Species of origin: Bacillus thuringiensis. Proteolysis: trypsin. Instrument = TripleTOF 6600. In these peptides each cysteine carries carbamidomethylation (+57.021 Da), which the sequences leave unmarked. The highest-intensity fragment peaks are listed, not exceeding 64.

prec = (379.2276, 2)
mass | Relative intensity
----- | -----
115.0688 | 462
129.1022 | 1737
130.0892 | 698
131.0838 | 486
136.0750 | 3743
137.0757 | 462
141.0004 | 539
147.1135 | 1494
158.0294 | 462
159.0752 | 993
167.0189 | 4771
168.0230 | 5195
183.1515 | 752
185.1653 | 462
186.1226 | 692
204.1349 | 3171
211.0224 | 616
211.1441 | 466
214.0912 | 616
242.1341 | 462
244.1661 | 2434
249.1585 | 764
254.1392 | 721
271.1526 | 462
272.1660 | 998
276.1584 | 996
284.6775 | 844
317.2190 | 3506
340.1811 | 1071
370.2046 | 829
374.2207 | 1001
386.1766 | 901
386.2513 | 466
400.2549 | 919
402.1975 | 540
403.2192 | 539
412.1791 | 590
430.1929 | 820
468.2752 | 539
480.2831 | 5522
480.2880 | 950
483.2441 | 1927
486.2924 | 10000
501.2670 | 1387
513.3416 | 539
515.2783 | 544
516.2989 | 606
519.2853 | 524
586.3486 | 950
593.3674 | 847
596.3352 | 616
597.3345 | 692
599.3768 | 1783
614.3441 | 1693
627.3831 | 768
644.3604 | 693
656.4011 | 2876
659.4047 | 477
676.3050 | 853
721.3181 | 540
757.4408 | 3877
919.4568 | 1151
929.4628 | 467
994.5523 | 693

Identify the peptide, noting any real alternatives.
TGLPIEK - 98%

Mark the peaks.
[(486.2924, "y4+"), (656.4011, "y6+"), (244.1661, "a3+"), (599.3768, "y5+"), (129.1022, "y1-H2O+"), (147.1135, "y1+"), (276.1584, "y2+"), (159.0752, "b2+"), (468.2752, "y4-H2O+"), (131.0838, "a2+")]

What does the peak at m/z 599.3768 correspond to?
The m/z 599.3768 peak is y5+, meaning the last 5 residues (LPIEK), charge 1+.

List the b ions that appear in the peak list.
b2.